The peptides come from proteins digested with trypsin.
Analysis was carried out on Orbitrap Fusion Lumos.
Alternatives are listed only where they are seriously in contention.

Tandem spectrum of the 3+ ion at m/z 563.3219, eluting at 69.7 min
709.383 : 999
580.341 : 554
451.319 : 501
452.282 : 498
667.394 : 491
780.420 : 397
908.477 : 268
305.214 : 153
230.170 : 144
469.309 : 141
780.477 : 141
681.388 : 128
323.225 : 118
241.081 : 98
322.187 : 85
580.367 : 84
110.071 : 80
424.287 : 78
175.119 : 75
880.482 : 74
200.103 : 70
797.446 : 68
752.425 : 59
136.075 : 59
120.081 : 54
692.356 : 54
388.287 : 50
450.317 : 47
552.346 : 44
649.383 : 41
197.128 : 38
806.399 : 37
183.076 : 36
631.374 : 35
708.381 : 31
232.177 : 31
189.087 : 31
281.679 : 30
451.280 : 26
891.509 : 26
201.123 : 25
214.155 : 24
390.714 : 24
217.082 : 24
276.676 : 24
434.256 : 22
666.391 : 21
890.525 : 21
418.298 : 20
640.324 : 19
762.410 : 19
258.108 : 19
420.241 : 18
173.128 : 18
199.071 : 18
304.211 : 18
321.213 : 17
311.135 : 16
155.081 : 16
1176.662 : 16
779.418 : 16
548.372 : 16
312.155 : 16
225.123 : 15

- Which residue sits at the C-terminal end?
  K, that is, lysine.

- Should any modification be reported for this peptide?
  Affirmative: a TMTpro tag on the N-terminus and a TMTpro tag on K9.

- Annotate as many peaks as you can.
  709.383 = b3, 580.341 = b2, 451.319 = y1, 452.282 = b1, 667.394 = y3, 780.420 = b4, 908.477 = b5, 305.214 = intact tag, 780.477 = y4, 681.388 = a3, 580.367 = y2, 424.287 = a1, 880.482 = a5, 200.103 = int. AQ, 752.425 = a4, 120.081 = imm F, 692.356 = b3-NH3, 552.346 = a2, 649.383 = y3-H2O, 189.087 = int. SE-CO, 281.679 = y2-H2O^2, 891.509 = y5-NH3, 201.123 = int. LS, 217.082 = int. SE, 890.525 = y5-H2O, 762.410 = b4-H2O, 258.108 = int. QE, 173.128 = int. LS-CO, 199.071 = int. SE-H2O

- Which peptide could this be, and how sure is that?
  [+304.2071]-FQEAQLSEK[+304.2071]
How sure: 99%